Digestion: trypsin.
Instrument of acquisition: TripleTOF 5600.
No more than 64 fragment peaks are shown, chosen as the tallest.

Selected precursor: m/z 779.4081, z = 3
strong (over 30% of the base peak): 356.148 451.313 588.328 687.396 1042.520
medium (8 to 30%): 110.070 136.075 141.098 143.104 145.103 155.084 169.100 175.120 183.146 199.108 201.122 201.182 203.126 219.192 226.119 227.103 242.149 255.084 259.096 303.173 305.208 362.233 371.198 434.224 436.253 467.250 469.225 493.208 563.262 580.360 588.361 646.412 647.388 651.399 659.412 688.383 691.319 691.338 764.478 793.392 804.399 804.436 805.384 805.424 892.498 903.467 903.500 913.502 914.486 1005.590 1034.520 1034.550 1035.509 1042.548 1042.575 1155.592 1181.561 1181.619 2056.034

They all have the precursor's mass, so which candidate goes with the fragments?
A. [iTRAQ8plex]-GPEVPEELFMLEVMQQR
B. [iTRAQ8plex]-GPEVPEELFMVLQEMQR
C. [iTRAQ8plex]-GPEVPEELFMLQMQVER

Choice B ([iTRAQ8plex]-GPEVPEELFMVLQEMQR).

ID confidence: 99%
Fragment annotation:
- y1, 175.12
- y2, 303.17
- b1, 362.23
- y3, 434.22
- int(PEEL), 469.23
- y4, 563.26
- b3, 588.33
- b4, 687.40
- y5, 691.32
- y6, 804.40
- y7, 903.47
- b6, 913.50
- y8, 1034.52
- b7, 1042.55
- y9, 1181.56